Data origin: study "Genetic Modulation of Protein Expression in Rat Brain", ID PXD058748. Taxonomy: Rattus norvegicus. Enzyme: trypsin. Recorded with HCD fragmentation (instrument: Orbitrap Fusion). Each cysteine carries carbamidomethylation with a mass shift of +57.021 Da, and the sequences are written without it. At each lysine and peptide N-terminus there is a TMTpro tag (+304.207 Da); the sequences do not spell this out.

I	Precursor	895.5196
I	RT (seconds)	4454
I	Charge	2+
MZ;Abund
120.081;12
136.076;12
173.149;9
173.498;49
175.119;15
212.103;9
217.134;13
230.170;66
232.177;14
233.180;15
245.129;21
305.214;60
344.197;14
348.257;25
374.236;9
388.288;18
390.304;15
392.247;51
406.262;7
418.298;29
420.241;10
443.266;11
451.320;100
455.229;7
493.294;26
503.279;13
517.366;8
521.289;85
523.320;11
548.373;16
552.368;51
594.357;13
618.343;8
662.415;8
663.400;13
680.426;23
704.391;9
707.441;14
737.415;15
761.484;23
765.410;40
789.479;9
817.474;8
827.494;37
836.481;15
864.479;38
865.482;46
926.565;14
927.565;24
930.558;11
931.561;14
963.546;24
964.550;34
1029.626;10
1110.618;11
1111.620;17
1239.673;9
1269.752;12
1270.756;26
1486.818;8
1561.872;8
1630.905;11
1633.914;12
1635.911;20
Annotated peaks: y1 = 451.320, y2 = 552.368, y3 = 680.426, y4 = 827.494, y5 = 926.565, y8 = 1269.752, b1 = 392.247, b2 = 521.289, b3 = 618.343, b4 = 765.410, b5 = 864.479, b6 = 963.546, b7 = 1110.618, y3-H2O = 662.415, y3-NH3 = 663.400, b2-H2O = 503.279, a2 = 493.294, a4 = 737.415, a5 = 836.481, internal PF-CO = 217.134, internal PF = 245.129, internal PFV = 344.197, internal PFVV = 443.266, Imm-F = 120.081, whole tag = 305.214
Likeliest peptide: SEPFVVFQTK
Reliability: confident
Calculated mass: 1789.0271 Da | Precursor error: -1.4 ppm | Bonds covered: 9 of 9 | Species: Rattus norvegicus | Precursor neutral mass: 1789.025 Da